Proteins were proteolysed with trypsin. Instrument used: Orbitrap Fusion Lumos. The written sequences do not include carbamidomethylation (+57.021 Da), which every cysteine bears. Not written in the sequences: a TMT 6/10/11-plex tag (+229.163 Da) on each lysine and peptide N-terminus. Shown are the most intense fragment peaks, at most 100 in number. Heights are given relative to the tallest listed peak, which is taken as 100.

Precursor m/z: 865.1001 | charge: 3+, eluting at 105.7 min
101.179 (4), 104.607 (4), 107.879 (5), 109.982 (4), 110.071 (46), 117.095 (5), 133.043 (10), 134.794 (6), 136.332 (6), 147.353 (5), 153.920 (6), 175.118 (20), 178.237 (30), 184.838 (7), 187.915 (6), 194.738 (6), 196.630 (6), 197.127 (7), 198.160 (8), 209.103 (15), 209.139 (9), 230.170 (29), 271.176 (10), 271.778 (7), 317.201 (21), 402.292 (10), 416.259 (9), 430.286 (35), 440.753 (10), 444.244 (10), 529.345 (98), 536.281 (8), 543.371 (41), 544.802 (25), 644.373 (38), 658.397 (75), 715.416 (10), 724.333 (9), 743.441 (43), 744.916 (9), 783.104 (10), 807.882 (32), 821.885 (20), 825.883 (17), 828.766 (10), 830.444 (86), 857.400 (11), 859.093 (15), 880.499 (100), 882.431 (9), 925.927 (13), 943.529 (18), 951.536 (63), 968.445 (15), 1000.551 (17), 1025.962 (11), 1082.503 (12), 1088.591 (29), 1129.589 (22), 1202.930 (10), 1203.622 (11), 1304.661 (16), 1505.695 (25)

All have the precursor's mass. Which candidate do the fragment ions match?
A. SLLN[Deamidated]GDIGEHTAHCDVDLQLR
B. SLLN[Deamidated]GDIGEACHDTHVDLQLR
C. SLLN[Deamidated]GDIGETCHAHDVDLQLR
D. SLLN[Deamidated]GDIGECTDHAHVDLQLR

The answer is D.

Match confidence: firm, 99%
Peaks accounted for: y1 175.118; y3 416.259; y4 529.345; y5 644.373; y6 743.441; y7 880.499; y7(2+) 440.753; y8 951.536; y9 1088.591; y9(2+) 544.802; y10 1203.622; y11 1304.661; y14(2+) 825.883; y15(2+) 882.431; y17(2+) 968.445; y18(2+) 1025.962; y19(2+) 1082.503; b1 317.201; b2 430.286; b3 543.371; b4 658.397; b5 715.416; b6 830.444; b7 943.529; b8 1000.551; b9 1129.589; b12 1505.695; b13(2+) 821.885; b14(2+) 857.400; b15(2+) 925.927; y2-NH3 271.176; y12-NH3(2+) 724.333; a2 402.292; precursor-H2O(3+) 859.093; internal HA 209.103; imm. H 110.071; imm. C(cam) 133.043; tag ion 230.170